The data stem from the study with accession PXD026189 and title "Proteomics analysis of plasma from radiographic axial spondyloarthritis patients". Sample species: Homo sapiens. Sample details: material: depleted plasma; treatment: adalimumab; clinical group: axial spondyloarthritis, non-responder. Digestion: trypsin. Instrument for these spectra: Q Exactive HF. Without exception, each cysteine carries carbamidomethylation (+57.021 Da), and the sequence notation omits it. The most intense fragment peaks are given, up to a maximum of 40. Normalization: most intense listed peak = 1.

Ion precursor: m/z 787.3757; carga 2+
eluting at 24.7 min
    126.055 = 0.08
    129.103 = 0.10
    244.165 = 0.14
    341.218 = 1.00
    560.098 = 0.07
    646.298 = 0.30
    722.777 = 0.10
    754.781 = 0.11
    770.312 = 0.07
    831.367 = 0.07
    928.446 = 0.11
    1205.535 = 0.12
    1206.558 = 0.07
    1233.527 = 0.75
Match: ITCRN[+0.9840]GQWSEPPK
Conf.: fairly confident
Mods: deamidation on N5
Chemical formula: C67H104N20O22S
Monoisotopic mass: 1572.7355 Da
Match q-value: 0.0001
Marked peaks: [(129.103, "y1-H2O"), (244.165, "y2"), (341.218, "y3"), (646.298, "b5"), (831.367, "b7"), (928.446, "y8"), (1205.535, "a10"), (1233.527, "b10")]